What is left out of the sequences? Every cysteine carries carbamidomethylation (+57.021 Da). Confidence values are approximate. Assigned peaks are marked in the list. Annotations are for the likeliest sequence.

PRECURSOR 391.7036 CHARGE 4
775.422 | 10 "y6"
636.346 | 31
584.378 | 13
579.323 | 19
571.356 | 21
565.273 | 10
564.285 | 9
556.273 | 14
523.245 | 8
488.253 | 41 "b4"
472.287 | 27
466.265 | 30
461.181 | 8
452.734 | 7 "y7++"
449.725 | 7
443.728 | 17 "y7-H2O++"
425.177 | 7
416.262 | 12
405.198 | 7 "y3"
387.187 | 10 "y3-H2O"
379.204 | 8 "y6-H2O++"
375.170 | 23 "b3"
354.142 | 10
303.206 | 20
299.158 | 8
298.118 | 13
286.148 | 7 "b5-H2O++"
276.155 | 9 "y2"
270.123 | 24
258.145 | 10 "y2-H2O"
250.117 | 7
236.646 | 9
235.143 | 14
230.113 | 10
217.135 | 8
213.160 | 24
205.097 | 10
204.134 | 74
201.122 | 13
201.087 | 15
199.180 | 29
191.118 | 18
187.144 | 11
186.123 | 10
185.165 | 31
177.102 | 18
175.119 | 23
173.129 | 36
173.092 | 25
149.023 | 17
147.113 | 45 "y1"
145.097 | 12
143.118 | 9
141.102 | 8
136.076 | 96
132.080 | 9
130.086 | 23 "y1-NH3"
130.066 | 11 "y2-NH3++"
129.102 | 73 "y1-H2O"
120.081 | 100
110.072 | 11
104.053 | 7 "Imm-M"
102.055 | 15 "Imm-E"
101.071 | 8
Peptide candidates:
- KMDLTAEELKEEK (confident, 99%)
PTMs: none; Error: -0.6 ppm; Intensity explained: 25%; Bond coverage: 7 of 12; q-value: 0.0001; Measured neutral mass: 1562.785 Da

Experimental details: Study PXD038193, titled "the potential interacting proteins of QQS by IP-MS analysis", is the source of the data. The sample comes from Arabidopsis thaliana. Protease used: trypsin. Fragmentation: HCD; instrument: LTQ.